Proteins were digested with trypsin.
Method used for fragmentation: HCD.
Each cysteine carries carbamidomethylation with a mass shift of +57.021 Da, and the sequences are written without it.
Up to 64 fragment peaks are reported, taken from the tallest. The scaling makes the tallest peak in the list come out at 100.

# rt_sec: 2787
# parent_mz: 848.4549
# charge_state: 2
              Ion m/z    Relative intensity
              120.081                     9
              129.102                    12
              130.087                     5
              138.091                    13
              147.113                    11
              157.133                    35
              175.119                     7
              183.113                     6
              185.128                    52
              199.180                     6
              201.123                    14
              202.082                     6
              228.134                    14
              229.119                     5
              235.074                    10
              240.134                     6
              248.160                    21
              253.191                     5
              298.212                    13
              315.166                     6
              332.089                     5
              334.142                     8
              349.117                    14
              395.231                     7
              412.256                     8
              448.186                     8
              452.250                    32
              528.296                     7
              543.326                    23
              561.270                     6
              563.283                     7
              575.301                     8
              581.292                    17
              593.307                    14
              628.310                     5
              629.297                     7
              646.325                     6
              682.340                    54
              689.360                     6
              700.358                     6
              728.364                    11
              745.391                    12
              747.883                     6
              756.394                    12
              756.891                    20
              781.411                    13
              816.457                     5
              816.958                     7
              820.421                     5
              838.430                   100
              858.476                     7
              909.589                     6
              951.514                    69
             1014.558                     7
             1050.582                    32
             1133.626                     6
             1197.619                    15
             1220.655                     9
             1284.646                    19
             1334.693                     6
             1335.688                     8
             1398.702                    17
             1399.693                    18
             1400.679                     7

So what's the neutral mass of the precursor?
The neutral mass is 1694.895 Da, from (m/z − 1.00728) × 2.

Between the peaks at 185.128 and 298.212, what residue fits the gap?
Observed 113.084, residue mass 113.084, matched to leucine or isoleucine (L/I).

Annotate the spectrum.
147.11 y1+ +K, 248.16 y2+ +T, 395.23 y3+ +F, 452.25 y4+ +G, 581.29 y5+ +E, 682.34 y6+ +T, 781.41 y7+ +V, 838.43 y8+ +G, 951.51 y9+ +I, 1050.58 y10+ +V, 1197.62 y11+ +M(+15.99), 1284.65 y12+ +S, 1398.70 y13+ +N, 756.39 y14++ +L, 185.13 b2+ +AL, 298.21 b3+ +L, 412.26 b4+ +N, 646.33 b6+ +SM(+15.99), 745.39 b7+ +V, 858.48 b8+ +I, 1014.56 b10+ +GV, 129.10 y1-H2O+, 130.09 y1-NH3+, 563.28 y5-H2O+, 820.42 y8-H2O+, 1133.63 y11-CH4SO+, 1220.66 y12-CH4SO+, 1334.69 y13-CH4SO+, 747.88 y14-NH3++, 628.31 b6-H2O+, 629.30 b6-NH3+, 728.36 b7-NH3+, 157.13 a2+, 816.46 prec-CH4SO++, 183.11 internal VT-H2O, 201.12 internal VT, 202.08 internal NS, 228.13 internal LN, 235.07 internal SM(+15.99), 315.17 internal LNS, 334.14 internal SM(+15.99)V, 349.12 internal NSM(+15.99), 448.19 internal NSM(+15.99)V, 120.08 immonium F, 756.89 y14++ 13C, 816.96 prec-CH4SO++ 13C, 1335.69 y13-CH4SO+ 13C

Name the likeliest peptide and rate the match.
#1 ALLNSM(+15.99)VIGVTEGFTK | 99%

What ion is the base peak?
It is y8+ at m/z 838.430: the last 8 residues (GVTEGFTK), charge 1+.